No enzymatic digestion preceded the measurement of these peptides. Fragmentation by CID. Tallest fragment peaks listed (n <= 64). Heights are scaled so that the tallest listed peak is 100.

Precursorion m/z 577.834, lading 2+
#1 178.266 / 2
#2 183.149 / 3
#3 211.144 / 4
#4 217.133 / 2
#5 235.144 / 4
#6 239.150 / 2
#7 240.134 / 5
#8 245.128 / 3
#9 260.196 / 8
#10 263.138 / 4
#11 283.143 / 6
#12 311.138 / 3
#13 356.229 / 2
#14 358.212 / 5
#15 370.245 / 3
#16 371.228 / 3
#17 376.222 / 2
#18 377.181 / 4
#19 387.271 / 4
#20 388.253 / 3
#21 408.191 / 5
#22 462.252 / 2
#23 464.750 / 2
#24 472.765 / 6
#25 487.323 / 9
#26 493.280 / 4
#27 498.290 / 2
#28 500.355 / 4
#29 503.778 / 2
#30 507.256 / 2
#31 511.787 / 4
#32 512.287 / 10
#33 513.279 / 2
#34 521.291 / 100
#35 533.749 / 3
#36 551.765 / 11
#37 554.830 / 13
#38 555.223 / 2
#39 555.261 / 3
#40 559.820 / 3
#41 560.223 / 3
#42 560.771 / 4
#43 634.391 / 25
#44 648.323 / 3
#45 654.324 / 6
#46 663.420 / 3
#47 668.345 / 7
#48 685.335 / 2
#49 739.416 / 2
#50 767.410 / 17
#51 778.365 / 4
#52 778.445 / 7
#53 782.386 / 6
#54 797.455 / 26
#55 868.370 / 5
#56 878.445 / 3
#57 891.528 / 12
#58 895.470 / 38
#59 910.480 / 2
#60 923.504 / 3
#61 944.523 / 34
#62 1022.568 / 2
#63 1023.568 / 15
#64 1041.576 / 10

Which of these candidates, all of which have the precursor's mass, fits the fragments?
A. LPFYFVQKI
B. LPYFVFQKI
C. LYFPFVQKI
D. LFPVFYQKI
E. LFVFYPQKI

A

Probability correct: 0.99
Fragment ions: 260.196: y2 +KI, 388.253: y3 +Q, 487.323: y4 +V, 634.391: y5 +F, 797.455: y6 +Y, 944.523: y7 +F, 472.765: y7(2+), 1041.576: y8 +P, 521.291: y8(2+), 211.144: b2 +LP, 358.212: b3 +F, 668.345: b5 +YF, 767.410: b6 +V, 895.470: b7 +Q, 1023.568: b8 +K, 512.287: b8(2+), 370.245: y3-H2O, 371.228: y3-NH3, 878.445: b7-NH3, 183.149: a2, 739.416: a6, 217.133: internal-PF-CO, 245.128: internal-PF, 283.143: internal-FY-CO, 311.138: internal-FY, 356.229: internal-VQK, 408.191: internal-PFY, 555.261: internal-PFYF, 654.324: internal-PFYFV, 782.386: internal-PFYFVQ